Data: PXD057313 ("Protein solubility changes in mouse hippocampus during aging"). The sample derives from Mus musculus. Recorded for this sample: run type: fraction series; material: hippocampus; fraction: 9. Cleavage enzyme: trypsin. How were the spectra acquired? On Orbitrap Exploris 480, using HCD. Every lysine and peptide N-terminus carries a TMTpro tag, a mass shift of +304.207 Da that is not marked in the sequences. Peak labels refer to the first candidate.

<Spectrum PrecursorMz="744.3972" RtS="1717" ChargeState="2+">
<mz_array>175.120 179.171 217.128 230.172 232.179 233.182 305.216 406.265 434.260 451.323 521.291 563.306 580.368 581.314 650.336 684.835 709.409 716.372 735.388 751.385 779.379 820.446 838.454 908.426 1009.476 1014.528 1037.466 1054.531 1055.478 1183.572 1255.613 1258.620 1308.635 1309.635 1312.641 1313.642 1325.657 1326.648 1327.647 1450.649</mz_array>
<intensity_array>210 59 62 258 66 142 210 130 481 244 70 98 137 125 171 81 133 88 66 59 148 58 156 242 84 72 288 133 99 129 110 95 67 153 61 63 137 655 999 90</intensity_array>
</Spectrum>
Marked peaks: tag ion 305.216, a1 406.265, b1 434.260, y1 451.323, b2 521.291, y2 580.368, b3 650.336, y3 709.409, p-H2O^2+ 735.388, a4 751.385, b4 779.379, y4-H2O 820.446, y4 838.454, b5 908.426, a6 1009.476, b6 1037.466, y6 1054.531
What it could be: {"ESEEEEK": 0.98}
Modified residues: only the fixed ones | Elemental formula: C50[13C]14H104N10[15N]4O25 | Calculated mass: 1486.7648 Da | Bond coverage: 6 of 6 | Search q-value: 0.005 | Stretches of unproven order: none